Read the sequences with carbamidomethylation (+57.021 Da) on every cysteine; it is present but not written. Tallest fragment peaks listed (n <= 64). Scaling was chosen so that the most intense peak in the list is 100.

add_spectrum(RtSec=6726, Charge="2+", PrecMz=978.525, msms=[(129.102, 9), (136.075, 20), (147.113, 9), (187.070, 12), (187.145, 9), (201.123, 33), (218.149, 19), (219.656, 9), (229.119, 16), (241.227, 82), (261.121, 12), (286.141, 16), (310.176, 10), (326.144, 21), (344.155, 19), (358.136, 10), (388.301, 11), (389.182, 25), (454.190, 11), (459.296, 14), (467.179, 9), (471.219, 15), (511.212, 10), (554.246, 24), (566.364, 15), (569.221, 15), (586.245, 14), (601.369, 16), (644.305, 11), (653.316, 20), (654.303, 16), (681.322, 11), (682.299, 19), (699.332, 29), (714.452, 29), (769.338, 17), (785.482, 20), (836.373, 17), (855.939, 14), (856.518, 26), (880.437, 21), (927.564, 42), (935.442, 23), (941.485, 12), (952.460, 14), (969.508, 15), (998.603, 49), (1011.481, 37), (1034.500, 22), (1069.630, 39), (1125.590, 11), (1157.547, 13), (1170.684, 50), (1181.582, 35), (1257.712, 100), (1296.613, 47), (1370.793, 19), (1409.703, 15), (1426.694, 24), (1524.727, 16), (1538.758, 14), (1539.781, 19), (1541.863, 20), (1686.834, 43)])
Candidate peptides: {"DIGEGNLSTAAAAALAAAAVKA": 0.99}
PTMs: none | Theoretical neutral mass: 1955.0324 Da | Protein: SWI/SNF complex subunit SMARCC2 (SMARCC2, Q8TAQ2) | Protein positions: 852-873 | Neutral mass: 1955.035 Da | Cleavage: one end was not made by the enzyme | Order not fixed by the main ion series: D1-I2, G5-N6, A18-V20, K21-A22
Fragment assignments:
* 218.149 = y2 +KA
* 459.296 = y5 +AAV
* 601.369 = y7 +AA
* 714.452 = y8 +L
* 785.482 = y9 +A
* 856.518 = y10 +A
* 927.564 = y11 +A
* 998.603 = y12 +A
* 1069.630 = y13 +A
* 1170.684 = y14 +T
* 1257.712 = y15 +S
* 1370.793 = y16 +L
* 1541.863 = y18 +GN
* 229.119 = b2 +DI
* 286.141 = b3 +G
* 586.245 = b6 +EGN
* 699.332 = b7 +L
* 1426.694 = b16
* 855.939 = y20-17^2
* 454.190 = b5-18
* 569.221 = b6-17
* 681.322 = b7-18
* 682.299 = b7-17
* 769.338 = b8-17
* 1011.481 = b11-18
* 1409.703 = b16-17
* 201.123 = a2
* 969.508 = prec-18^2
* 187.070 = int(GE)
* 358.136 = int(GEGN)

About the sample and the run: Sample origin: Homo sapiens. The study identifies proteins interacting with PTTG1 in the myeloma cell line IM-9. Experimental condition: strain: IM-9; material: cells; genotype: overexpression of HA-PTTG1; treatment: anti-HA immunoprecipitation (bait HA-PTTG1); extract: anti-HA agarose immunoprecipitate, SDS-PAGE gel bands. The digestion used trypsin. The peptide ions were fragmented by HCD; the mass spectrometer was LTQ Orbitrap.